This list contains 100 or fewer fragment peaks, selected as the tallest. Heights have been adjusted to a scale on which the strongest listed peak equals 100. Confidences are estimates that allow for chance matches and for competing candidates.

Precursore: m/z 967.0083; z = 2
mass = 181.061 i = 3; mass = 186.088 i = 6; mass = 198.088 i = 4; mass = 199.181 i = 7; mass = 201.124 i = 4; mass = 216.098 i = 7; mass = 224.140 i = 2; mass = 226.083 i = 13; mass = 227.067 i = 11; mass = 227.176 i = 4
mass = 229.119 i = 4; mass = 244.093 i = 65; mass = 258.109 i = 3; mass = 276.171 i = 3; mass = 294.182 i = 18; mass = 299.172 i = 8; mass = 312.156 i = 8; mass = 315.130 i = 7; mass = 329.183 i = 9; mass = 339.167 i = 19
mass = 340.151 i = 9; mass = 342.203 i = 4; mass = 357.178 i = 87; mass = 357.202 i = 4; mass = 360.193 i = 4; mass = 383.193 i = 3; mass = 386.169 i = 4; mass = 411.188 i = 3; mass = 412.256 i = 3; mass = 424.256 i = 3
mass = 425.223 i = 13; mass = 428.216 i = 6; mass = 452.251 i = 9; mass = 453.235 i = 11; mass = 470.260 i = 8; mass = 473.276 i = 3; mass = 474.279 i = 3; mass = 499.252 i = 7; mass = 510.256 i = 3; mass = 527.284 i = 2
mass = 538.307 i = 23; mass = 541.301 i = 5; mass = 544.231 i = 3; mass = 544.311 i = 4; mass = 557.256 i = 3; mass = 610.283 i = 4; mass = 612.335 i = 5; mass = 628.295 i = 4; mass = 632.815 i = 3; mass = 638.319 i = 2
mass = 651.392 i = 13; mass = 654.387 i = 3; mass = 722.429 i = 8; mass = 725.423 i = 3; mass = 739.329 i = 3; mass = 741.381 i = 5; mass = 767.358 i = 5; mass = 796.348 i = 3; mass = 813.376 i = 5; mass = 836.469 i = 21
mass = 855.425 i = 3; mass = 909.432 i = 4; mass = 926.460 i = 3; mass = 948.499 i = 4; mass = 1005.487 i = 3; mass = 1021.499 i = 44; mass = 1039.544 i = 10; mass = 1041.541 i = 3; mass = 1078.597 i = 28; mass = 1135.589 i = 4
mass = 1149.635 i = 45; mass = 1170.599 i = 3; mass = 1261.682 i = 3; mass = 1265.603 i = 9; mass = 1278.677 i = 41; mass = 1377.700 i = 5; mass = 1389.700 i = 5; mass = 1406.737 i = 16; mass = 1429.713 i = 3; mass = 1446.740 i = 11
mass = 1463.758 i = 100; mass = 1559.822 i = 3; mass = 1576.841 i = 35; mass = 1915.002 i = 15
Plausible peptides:
#1 QDIIGQEALENALLMFK | very strong
Modified residues: none
Monoisotopic mass: 1932.0026 Da
Mass error: -0.3 ppm
Intensity explained: 78%
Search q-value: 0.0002
From protein: Ubiquitin carboxyl-terminal hydrolase 2 (UBP2, Q01476)
Residues: 503-519
Organism: Saccharomyces cerevisiae
Measured neutral mass: 1932.002 Da
Order not fixed by the main ion series: Q1-D2, L9-E10, F16-K17
Peak annotations: y_13 (1463.758), b_3 (357.178), b_2 (244.093), y_10 (1149.635), y_11 (1278.677), y_14 (1576.841), y_9 (1078.597), y_4 (538.307), y_7 (836.469), b_3-H2O (339.167), y_2 (294.182), y_12 (1406.737), b_2-H2O (226.083), y_3 (425.223), y_5 (651.392), y_13-NH3 (1446.740), b_2-NH3 (227.067), b_4-NH3 (453.235), a_3 (329.183), b_4-H2O (452.251), b_12-NH3 (1265.603), b_3-NH3 (340.151), b_4 (470.260), int. IGQ (299.172), y_6 (722.429), int. GQE (315.130), int. II-CO (199.181), a_2 (216.098), int. IGQE (428.216), int. GQ (186.088), b_7-NH3 (767.358), y_12-NH3 (1389.700), b_13-H2O (1377.700), int. DI (229.119), int. DI-CO (201.124), int. GQEA (386.169), int. DII (342.203), int. II (227.176), y_2-H2O (276.171), y_14-NH3 (1559.822), int. IIGQ (412.256), b_5-NH3 (510.256), b_8 (855.425), int. QE (258.109), b_5 (527.284), b_6-NH3 (638.319)

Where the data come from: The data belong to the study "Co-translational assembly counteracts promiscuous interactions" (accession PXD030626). The sample is from Saccharomyces cerevisiae. Recorded for this sample: material: affinity pull-down eluate. Cleaved with trypsin. The experiment used Orbitrap Fusion Lumos as its mass spectrometer. The software merged each recognised isotope cluster into one peak at charge 1.